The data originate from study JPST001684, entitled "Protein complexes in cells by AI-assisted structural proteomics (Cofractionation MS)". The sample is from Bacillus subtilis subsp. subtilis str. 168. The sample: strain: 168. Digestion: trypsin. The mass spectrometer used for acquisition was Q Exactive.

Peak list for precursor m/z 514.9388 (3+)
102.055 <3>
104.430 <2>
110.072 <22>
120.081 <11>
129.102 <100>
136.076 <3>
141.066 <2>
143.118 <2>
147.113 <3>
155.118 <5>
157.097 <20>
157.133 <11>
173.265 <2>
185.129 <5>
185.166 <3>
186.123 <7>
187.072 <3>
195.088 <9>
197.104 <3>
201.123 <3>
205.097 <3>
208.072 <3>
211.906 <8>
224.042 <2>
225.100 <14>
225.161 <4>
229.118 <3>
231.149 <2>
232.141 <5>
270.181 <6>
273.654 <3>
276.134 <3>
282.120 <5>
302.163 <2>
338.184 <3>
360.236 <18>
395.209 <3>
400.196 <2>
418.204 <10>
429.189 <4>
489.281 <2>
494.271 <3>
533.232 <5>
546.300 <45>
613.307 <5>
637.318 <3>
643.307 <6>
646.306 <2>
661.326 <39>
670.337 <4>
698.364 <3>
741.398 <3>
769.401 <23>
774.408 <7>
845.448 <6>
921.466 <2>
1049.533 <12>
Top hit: GVLSHGFALDGEGRK (confidence 0.99)
Calculated monoisotopic mass: 1541.7950 Da
Mass error: -0.3 ppm
Share of listed intensity explained: 81%
Bond coverage: 10 of 14
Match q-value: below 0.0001
Source protein: Isoleucine--tRNA ligase (ileS, Q45477)
Species: Bacillus subtilis
Residues the ladder does not order: G1-V2, S4-H5, G6-F7, G13-R14
Labelled peaks: 102.055 immonium E, 110.072 immonium H, 120.081 immonium F, 129.102 a_2, 147.113 y_1, 157.097 b_2, 157.133 AL-CO internal, 185.129 AL internal, 187.072 GE internal, 195.088 HG internal, 197.104 SH-CO internal, 201.123 LS internal, 205.097 GF internal, 225.100 SH internal, 229.118 LD internal, 270.181 b_3, 273.654 y_5^2, 276.134 GFA internal, 282.120 SHG internal, 338.184 LSH internal, 360.236 y_3, 400.196 GEGR internal, 429.189 SHGF internal, 489.281 y_4, 494.271 b_5, 546.300 y_5, 637.318 y_12^2, 661.326 y_6, 698.364 b_7, 769.401 b_8, 774.408 y_7, 845.448 y_8, 1049.533 y_10